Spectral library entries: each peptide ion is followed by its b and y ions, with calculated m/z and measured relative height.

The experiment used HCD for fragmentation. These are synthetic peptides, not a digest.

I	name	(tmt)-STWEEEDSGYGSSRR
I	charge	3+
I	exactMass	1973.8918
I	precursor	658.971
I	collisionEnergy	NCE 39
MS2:
175.119/34.0% (y1+); 209.630/1.0% (y3++)
253.146/2.0% (y4++); 281.656/5.0% (y5++)
317.202/10.0% (b1+); 331.220/2.0% (y2+)
363.188/6.0% (y6++); 391.699/8.0% (y7++)
418.252/20.0% (y3+); 435.215/100.0% (y8++)
492.728/12.0% (y9++); 505.284/1.0% (y4+)
557.250/9.0% (y10++); 562.306/7.0% (y5+)
604.329/26.0% (b3+); 621.771/6.0% (y11++)
686.292/2.0% (y12++); 725.369/2.0% (y6+)
733.372/36.0% (b4+); 779.332/4.0% (y13++)
782.390/3.0% (y7+); 829.856/3.0% (y14++)
862.414/21.0% (b5+); 869.422/6.0% (y8+)
900.897/7.0% (b14++); 984.449/2.0% (y9+)
991.457/6.0% (b6+); 1106.484/14.0% (b7+)
1193.516/1.0% (b8+); 1250.537/2.0% (b9+)

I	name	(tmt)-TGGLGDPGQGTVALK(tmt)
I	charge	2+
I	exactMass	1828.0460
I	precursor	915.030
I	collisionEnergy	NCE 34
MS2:
331.218/13.0% (b1+); 376.276/35.0% (y1+)
388.239/6.0% (b2+); 445.261/11.0% (b3+)
489.360/17.0% (y2+); 550.337/2.0% (y9++)
558.345/11.0% (b4+); 560.397/21.0% (y3+)
615.366/7.0% (b5+); 659.465/6.0% (y4+)
730.393/100.0% (b6+); 760.513/3.0% (y5+)
817.534/8.0% (y6+); 884.468/2.0% (b8+)
945.593/3.0% (y7+); 1002.615/2.0% (y8+)
1012.526/3.0% (b9+); 1069.548/1.0% (b10+)
1099.667/37.0% (y9+); 1170.595/2.0% (b11+)
1269.664/2.0% (b12+); 1271.716/2.0% (y11+)
1340.701/2.0% (b13+)

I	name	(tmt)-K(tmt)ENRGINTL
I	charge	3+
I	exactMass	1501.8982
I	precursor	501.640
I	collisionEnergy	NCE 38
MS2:
132.102/19.5% (y1+); 233.150/19.5% (y2+)
294.218/4.9% (b1++); 358.739/14.6% (b2++)
415.760/9.8% (b3++); 493.811/4.9% (b4++)
522.322/4.9% (b5++); 578.864/9.8% (b6++)
635.885/14.6% (b7++); 673.399/100.0% (y6+)
686.409/4.9% (b8++); 787.442/7.3% (y7+)

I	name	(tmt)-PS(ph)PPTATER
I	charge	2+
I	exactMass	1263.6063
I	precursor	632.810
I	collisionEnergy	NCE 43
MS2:
175.119/100.0% (y1+); 304.162/9.0% (y2+)
327.223/4.0% (b1+); 405.209/6.0% (y3+)
476.246/10.0% (y4+); 494.221/7.0% (b2+)
577.294/5.0% (y5+); 674.347/12.0% (y6+)
771.400/89.0% (y7+)

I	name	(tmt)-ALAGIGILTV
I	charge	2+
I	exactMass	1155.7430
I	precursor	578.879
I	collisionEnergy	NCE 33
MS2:
118.086/3.0% (y1+); 219.134/35.0% (y2+)
301.207/2.0% (b1+); 332.218/3.0% (y3+)
414.291/4.0% (b2+); 485.328/6.0% (b3+)
542.350/17.0% (b4+); 655.434/15.0% (b5+)
712.456/100.0% (b6+); 825.540/79.0% (b7+)
938.624/20.0% (b8+)

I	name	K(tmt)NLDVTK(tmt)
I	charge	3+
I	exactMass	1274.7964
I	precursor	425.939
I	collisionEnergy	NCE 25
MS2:
236.658/2.0% (b2++); 239.165/3.0% (y2++)
288.700/4.0% (y3++); 293.200/6.0% (b3++)
350.713/16.0% (b4++); 376.276/50.0% (y1+)
400.247/4.0% (b5++); 450.771/4.0% (b6++)
472.308/69.0% (b2+); 477.323/100.0% (y2+)
576.392/34.0% (y3+); 585.392/12.0% (b3+)
691.419/21.0% (y4+); 700.419/54.0% (b4+)
799.488/3.0% (b5+)

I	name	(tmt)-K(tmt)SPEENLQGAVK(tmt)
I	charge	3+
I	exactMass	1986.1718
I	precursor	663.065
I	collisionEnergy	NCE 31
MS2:
294.218/5.0% (b1++); 337.734/13.0% (b2++)
366.234/3.0% (y5++); 376.276/51.0% (y1+)
422.776/1.0% (y6++); 450.781/20.0% (b4++)
475.344/32.0% (y2+); 515.303/27.0% (b5++)
546.381/19.0% (y3+); 572.324/64.0% (b6++)
587.428/7.0% (b1+); 603.403/100.0% (y4+)
628.866/48.0% (b7++); 674.460/5.0% (b2+)
692.895/42.0% (b8++); 721.406/12.0% (b9++)
731.461/39.0% (y5+); 756.925/11.0% (b10++)
806.459/3.0% (b11++); 844.545/8.0% (y6+)
900.555/3.0% (b4+); 958.588/7.0% (y7+)
1029.598/4.0% (b5+); 1087.631/3.0% (y8+)
1143.641/6.0% (b6+); 1256.725/4.0% (b7+)